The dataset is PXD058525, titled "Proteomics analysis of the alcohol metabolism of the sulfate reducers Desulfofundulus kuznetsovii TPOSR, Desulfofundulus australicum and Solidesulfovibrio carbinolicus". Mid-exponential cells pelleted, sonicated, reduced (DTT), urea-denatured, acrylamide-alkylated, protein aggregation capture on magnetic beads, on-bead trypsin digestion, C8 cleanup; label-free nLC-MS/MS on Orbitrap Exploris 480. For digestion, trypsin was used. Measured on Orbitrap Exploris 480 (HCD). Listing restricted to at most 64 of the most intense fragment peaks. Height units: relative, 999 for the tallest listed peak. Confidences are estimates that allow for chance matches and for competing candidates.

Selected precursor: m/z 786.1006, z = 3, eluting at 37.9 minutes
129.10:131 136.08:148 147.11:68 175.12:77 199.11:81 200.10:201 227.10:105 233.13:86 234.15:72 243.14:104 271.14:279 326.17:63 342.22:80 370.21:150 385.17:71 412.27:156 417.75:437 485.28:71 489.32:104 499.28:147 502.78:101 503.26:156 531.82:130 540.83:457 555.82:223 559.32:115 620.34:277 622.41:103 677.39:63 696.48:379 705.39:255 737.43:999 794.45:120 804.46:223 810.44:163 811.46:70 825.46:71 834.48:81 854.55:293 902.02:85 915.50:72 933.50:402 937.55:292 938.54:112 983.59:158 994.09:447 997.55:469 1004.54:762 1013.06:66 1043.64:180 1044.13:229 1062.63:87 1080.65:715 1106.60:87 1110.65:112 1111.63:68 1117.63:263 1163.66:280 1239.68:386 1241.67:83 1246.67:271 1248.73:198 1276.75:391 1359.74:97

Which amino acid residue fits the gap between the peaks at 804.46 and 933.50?
The separation is 129.04, consistent with glutamate (E) at residue mass 129.04.

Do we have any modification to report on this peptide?
None.

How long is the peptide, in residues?
It contains 21 residues.

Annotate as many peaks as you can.
147.11 (y1 +K), 234.15 (y2 +S), 489.32 (y4 +RV), 705.39 (y6 +TD), 804.46 (y7 +V), 933.50 (y8 +E), 1004.54 (y9 +A), 502.78 (y9++), 1117.63 (y10 +I), 559.32 (y10++), 1246.67 (y11 +E), 1359.74 (y12 +L), 810.44 (y14++ +PY), 412.27 (b4), 622.41 (b6 +PL), 737.43 (b7 +D), 834.48 (b8 +P), 417.75 (b8++), 997.55 (b9 +Y), 499.28 (b9++), 555.82 (b10++ +L), 1239.68 (b11 +E), 620.34 (b11++), 129.10 (y1-H2O), 915.50 (y8-H2O), 326.17 (int PLD), 136.08 (imm. Y)

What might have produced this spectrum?
RIAAPLDPYLEIAEVTDRVSK, probability 0.90
Probable co-eluting peptide: GAAAVLADRPLAGLPEGTPVLLVR, charge 3, m/z 786.14; its peaks: 175.12 (y1), 200.10 (b3), 271.14 (b4), 370.21 (b5), 696.48 (y6), 825.46 (b9), 854.55 (y8), 983.59 (y9), 1080.65 (y10), 1163.66 (b13), 1276.75 (b14)